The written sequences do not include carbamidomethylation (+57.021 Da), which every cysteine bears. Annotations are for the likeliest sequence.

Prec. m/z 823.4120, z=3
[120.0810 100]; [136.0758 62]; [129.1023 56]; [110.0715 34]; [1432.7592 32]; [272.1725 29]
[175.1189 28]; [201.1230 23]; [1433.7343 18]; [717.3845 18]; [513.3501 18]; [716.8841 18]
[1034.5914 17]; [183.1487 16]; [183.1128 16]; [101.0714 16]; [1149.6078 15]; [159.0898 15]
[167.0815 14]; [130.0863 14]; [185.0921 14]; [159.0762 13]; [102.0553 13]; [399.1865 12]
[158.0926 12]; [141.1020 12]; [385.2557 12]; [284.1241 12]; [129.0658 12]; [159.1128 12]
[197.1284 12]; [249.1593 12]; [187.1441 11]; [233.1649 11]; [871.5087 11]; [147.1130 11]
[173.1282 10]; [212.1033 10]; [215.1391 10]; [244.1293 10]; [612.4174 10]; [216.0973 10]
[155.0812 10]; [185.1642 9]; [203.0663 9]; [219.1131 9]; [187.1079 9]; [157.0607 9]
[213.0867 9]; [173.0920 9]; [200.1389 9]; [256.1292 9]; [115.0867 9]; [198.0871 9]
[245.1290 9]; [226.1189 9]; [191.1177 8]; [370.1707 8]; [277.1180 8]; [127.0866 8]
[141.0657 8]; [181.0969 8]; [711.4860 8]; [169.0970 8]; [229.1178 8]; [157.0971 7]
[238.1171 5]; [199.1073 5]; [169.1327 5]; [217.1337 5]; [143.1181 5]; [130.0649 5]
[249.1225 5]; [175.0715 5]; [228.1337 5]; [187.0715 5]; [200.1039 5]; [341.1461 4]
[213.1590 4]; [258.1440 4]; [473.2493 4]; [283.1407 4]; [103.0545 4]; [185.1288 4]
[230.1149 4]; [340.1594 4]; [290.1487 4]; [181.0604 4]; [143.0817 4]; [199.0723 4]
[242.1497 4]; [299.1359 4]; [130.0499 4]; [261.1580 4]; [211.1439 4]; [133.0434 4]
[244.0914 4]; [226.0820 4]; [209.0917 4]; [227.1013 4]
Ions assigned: 175.1189 y1 +R, 272.1725 y2 +P, 385.2557 y3 +I, 513.3501 y4 +K, 612.4174 y5 +V, 711.4860 y6 +V, 1149.6078 y9 +DYC, 1432.7592 y12 +PSV, 716.8841 y12++, 203.0663 b2 +N[+0.9840]S, 158.0926 y1-NH3, 284.1241 b3-H2O, 175.0715 a2, 198.0871 internal TGG-H2O, 212.1033 internal GTA-H2O, 216.0973 internal TGG, 226.1189 internal TAA-H2O, 230.1149 internal GTA, 244.1293 internal TAA, 258.1440 internal VTG, 290.1487 internal AAF, 399.1865 internal PSVD, 102.0553 E immonium, 120.0810 F immonium, 133.0434 C(cam) immonium, 136.0758 Y immonium, 717.3845 y12++ 13C
Matches:
1. N[+0.9840]SVTGGTAAFEPSVDYCVVKIPR (very likely, 85%)
2. NSVTGGTAAFEPSVDYCVVKIPR selected as M+1 (long shot, 15%)
Error: +3.6 ppm
Taxon: Homo sapiens
Order taken from the database: N1-S2, V3-E11, P12-V14, D15-C17

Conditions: Species of origin: Homo sapiens. Experimental condition: strain: HUVEC (primary human umbilical vein endothelial cells); material: endothelial cells; treatment: interleukin 1-beta; extract: cytoplasmic fraction; method: Q Exactive, data-dependent acquisition, label-free. Cleavage enzyme: trypsin. Fragment ions were generated by HCD.